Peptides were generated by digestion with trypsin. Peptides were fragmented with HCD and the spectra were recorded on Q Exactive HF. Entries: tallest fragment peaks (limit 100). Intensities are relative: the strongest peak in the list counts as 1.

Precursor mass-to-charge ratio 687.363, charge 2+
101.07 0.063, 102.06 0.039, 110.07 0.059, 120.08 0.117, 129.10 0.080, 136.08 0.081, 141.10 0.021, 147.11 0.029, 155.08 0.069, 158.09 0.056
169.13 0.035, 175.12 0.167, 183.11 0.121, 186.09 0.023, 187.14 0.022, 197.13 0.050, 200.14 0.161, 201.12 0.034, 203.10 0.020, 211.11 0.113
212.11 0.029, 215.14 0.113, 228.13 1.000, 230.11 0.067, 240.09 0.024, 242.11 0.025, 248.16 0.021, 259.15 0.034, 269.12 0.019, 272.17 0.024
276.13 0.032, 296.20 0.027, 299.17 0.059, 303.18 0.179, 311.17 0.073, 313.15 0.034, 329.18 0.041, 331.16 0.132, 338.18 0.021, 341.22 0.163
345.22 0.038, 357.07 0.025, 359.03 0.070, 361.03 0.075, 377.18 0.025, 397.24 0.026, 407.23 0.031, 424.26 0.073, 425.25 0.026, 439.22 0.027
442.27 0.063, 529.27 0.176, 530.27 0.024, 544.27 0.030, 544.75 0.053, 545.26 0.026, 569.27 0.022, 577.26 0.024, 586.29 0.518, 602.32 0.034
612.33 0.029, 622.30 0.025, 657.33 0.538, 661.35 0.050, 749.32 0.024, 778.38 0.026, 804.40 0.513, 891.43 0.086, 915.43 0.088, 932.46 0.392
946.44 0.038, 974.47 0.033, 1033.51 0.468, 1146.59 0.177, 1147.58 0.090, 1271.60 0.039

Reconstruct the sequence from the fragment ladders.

Precursor m/z 687.363, charge 2+, neutral mass 1372.711 Da.

y ladder as read from the C-terminus, with water plus a proton (19.018) as the base:
y1 175.12: +156.10 = R
y2 303.18: +128.06 = Q
y4 529.27: +226.09 = a gap that fits E + P (order open)
y5 586.29: +57.02 = G
y6 657.33: +71.04 = A
y7 804.40: +147.07 = F
y8 932.46: +128.06 = Q
y9 1033.51: +101.05 = T
y10 1146.59: +113.08 = L/I
From: last y ion; to: whole peptide (MH+); difference: 227.13 = a gap that fits A + R, or L/I + N, or Q + V (order open)

We read the b series from the N-terminus, starting from a proton (1.007):
b2 228.13: +227.12 = a gap that fits A + R, or L/I + N, or Q + V (order open)
b3 341.22: +113.09 = L/I
b4 442.27: +101.05 = T

Result: [gap 227.12]LTQFAG[gap 226.09]QR, incomplete where a mass is shown. L = Leu or Ile.

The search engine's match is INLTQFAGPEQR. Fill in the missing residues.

227.12 = IN (calculated 227.127)
226.09 = PE (calculated 226.095)
Calculated mass 1372.710 Da; observed 1372.711 Da.

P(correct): 99%
Labelled peaks:
- immonium Q, 101.07
- immonium E, 102.06
- immonium F, 120.08
- int(GP), 155.08
- y1-NH3, 158.09
- y1, 175.12
- int(LT-CO), 187.14
- int(LT-H2O), 197.13
- a2, 200.14
- b2-NH3, 211.11
- int(LT), 215.14
- b2, 228.13
- int(TQ), 230.11
- int(QF), 276.13
- y2, 303.18
- int(NLT-H2O), 311.17
- int(NLT), 329.18
- b3, 341.22
- b4-H2O, 424.26
- b4, 442.27
- y4, 529.27
- y5-NH3, 569.27
- y5, 586.29
- y11-NH3^2+, 622.30
- y6, 657.33
- y7, 804.40
- y8-NH3, 915.43
- y8, 932.46
- y9, 1033.51
- y10, 1146.59